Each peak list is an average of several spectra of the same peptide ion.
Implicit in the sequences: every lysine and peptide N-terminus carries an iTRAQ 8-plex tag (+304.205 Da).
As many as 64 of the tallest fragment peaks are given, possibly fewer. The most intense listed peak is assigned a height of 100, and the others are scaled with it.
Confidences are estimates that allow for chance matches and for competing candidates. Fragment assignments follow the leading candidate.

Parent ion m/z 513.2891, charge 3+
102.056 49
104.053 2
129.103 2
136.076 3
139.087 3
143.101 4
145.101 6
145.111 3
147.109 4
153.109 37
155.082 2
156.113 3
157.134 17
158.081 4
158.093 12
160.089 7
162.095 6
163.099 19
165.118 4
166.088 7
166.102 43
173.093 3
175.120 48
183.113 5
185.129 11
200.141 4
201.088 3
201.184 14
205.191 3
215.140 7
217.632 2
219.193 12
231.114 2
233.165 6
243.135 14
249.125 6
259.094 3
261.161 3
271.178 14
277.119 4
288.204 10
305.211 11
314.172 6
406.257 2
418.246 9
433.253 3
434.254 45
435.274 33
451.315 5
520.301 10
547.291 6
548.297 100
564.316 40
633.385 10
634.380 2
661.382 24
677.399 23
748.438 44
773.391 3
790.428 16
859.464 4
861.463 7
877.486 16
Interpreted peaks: y1 at 175.120; y2 at 288.204; y3 at 435.274; y4 at 564.316; y5 at 677.399; y6 at 748.438; y7 at 877.486; b1 at 434.254; b2 at 548.297; b3 at 661.382; b4 at 790.428; b5 at 861.463; y1-NH3 at 158.093; y2-NH3 at 271.178; y3-NH3 at 418.246; y4-NH3 at 547.291; y7-H2O at 859.464; b4-NH3 at 773.391; a1 at 406.257; a2 at 520.301; a3 at 633.385; internal AI-CO at 157.134; internal EA-CO at 173.093; internal AI at 185.129; internal EA at 201.088; internal LE-CO at 215.140; internal FL-CO at 233.165; internal LE at 243.135; internal EF-CO at 249.125; internal FL at 261.161; internal EF at 277.119; internal LEA at 314.172; immonium E at 102.056; intact tag at 305.211; a3 iso1 at 634.380
Peptide matches: {"ENLEAIEFLR": "99%"}
Molecular formula: C62[13C]7H112N17[15N]O21
Calculated mass: 1536.8455 Da
Share of listed intensity explained: 75%
Cleavages seen: 9 of 9
Organism: Escherichia coli

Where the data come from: Source species: Escherichia coli. Precursors were fragmented using HCD.